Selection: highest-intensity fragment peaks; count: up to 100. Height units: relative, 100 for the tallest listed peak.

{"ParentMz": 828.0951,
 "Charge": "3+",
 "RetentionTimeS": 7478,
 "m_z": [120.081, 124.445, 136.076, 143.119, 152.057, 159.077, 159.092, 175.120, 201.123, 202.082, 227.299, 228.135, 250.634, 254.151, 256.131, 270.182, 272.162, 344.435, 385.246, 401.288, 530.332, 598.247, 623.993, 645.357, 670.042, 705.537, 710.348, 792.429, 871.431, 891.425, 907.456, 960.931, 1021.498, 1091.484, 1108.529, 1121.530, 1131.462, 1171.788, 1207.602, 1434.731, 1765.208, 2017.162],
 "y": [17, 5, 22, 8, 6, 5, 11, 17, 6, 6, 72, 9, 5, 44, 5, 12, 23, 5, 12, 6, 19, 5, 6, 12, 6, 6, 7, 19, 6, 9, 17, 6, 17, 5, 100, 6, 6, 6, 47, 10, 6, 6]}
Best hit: GTILYSEGVQNLVSNDFDELLR
Confidence in the match: 90%
Next best: none found
Modified residues: none
Calculated mass: 2481.2387 Da
Matched intensity: 65%
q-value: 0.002
Order not shown by the fragments: G1-T2, Y5-Q10, N11-L12
Ions assigned: y1+ at 175.120; y3+ at 401.288; y4+ at 530.332; y5+ at 645.357; y6+ at 792.429; y7+ at 907.456; y8+ at 1021.498; y9+ at 1108.529; y10+ at 1207.602; y12+ at 1434.731; b2+ at 159.077; b3+ at 272.162; b4+ at 385.246; b3-H2O+ at 254.151; int SN at 202.082; int VQ at 228.135; imm F at 120.081; imm Y at 136.076

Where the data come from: Organism: Arabidopsis thaliana. Conditions of this sample: strain: Col-0; material: seedlings, 7-day-old; extract: streptavidin pull-down of biotinylated proteins, on-bead trypsin digest. Proteolytic enzyme: trypsin. Instrument = Orbitrap Exploris 480; fragmentation = HCD.